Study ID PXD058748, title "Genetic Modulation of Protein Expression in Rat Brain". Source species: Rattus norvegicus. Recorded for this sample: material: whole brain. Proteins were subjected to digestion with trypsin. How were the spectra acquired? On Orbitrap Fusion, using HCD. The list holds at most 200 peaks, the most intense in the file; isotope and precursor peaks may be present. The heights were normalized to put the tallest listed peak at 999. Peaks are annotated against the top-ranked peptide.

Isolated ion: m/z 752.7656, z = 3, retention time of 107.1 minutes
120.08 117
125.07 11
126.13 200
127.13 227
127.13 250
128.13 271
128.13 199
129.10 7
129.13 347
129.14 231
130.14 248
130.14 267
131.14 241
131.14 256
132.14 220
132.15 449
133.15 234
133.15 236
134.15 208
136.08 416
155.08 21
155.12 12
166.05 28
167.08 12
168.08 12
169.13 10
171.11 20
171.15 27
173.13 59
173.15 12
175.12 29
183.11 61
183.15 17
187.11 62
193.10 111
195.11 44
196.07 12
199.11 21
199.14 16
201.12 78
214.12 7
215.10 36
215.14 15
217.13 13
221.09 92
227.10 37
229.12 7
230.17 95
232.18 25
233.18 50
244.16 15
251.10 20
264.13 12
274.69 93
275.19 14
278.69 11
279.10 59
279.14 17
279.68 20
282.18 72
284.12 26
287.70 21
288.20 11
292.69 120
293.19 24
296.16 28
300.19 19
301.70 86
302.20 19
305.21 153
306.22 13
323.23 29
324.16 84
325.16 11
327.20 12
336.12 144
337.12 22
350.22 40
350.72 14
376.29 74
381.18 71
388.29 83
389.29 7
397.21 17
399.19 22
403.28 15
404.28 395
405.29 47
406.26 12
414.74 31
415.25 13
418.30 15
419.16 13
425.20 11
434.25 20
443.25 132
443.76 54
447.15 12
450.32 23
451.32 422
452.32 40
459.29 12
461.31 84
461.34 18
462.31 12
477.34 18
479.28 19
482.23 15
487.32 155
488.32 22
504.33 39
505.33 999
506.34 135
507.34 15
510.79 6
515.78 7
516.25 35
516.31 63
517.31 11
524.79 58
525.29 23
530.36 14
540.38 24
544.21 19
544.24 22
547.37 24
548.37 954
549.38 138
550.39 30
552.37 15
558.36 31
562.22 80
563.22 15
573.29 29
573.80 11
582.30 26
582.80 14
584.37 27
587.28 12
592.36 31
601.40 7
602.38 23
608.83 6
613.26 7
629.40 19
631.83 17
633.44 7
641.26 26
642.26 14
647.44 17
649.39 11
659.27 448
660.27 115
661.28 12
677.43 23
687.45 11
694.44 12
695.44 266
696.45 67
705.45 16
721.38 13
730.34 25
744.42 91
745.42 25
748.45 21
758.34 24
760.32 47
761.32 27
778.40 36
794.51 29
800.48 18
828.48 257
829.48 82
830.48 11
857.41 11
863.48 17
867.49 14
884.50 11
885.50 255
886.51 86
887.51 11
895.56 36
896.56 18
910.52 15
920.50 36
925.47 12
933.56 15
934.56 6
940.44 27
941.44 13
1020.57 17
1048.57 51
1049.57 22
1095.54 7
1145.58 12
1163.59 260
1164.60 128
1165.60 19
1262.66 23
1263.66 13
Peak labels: {"451.32": "y_1 +K[TMTpro]", "548.37": "y_2 +P", "274.69": "y_2^2", "695.44": "y_3 +F", "794.51": "y_4 +V", "895.56": "y_5 +T", "404.28": "b_1 +[TMTpro]-V", "505.33": "b_2 +T", "602.38": "b_3 +P", "828.48": "b_5 +PE", "885.50": "b_6 +G", "1048.57": "b_7 +Y", "1163.59": "b_8 +D", "1262.66": "b_9 +V", "530.36": "y_2-H2O", "677.43": "y_3-H2O", "487.32": "b_2-H2O", "584.37": "b_3-H2O", "867.49": "b_6-H2O", "1145.58": "b_8-H2O", "376.29": "a_1", "477.34": "a_2", "800.48": "a_5", "1020.57": "a_7", "171.11": "int(TP-CO)", "171.15": "int(VV-CO)", "173.13": "int(VT-CO)", "183.11": "int(VT-H2O)", "187.11": "int(DV-CO)", "193.10": "int(GY-CO)", "195.11": "int(PP)", "199.11": "int(TP)", "199.14": "int(VV)", "201.12": "int(VT)", "215.10": "int(DV)", "221.09": "int(GY)", "227.10": "int(PE)", "251.10": "int(YD-CO)", "279.10": "int(YD)", "282.18": "int(VVT-H2O)", "284.12": "int(PEG)", "296.16": "int(TPP)", "300.19": "int(VVT)", "324.16": "int(PPE)", "336.12": "int(GYD)", "381.18": "int(PPEG)", "425.20": "int(TPPE)", "544.24": "int(PPEGY)", "562.22": "int(PEGYD)", "659.27": "int(PPEGYD)", "120.08": "F immonium", "136.08": "Y immonium", "305.21": "tag ion", "126.13": "reporter", "127.13": "reporter", "127.13": "reporter", "128.13": "reporter", "128.13": "reporter", "129.13": "reporter", "129.14": "reporter", "130.14": "reporter", "130.14": "reporter", "131.14": "reporter", "131.14": "reporter", "132.14": "reporter", "132.15": "reporter", "133.15": "reporter", "133.15": "reporter", "134.15": "reporter", "275.19": "y_2^2 iso1", "306.22": "tag ion iso1", "325.16": "int(PPE) iso1", "337.12": "int(GYD) iso1", "405.29": "b_1 iso1", "452.32": "y_1 iso1", "488.32": "b_2-H2O iso1", "506.34": "b_2 iso1", "507.34": "b_2 iso2", "549.38": "y_2 iso1", "563.22": "int(PEGYD) iso1", "660.27": "int(PPEGYD) iso1", "661.28": "int(PPEGYD) iso2", "696.45": "y_3 iso1", "829.48": "b_5 iso1", "830.48": "b_5 iso2", "886.51": "b_6 iso1", "887.51": "b_6 iso2", "896.56": "y_5 iso1", "1049.57": "b_7 iso1", "1164.60": "b_8 iso1", "1165.60": "b_8 iso2", "1263.66": "b_9 iso1"}
ID: [TMTpro]-VTPPEGYDVVTVFPK[TMTpro] (high)
PTMs: a TMTpro tag on the N-terminus and a TMTpro tag on K15
Molecular formula: C94[13C]14H168N18[15N]4O29
Precursor mass error: +2.3 ppm
Explained intensity: 82%
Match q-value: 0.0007
Protein: PDZ and LIM domain protein 1 (Pdlim1, P52944)
Residues: 313-327
Protein's organism: Rattus norvegicus
Precursor neutral mass: 2255.275 Da
Stretches of unproven order: P4-E5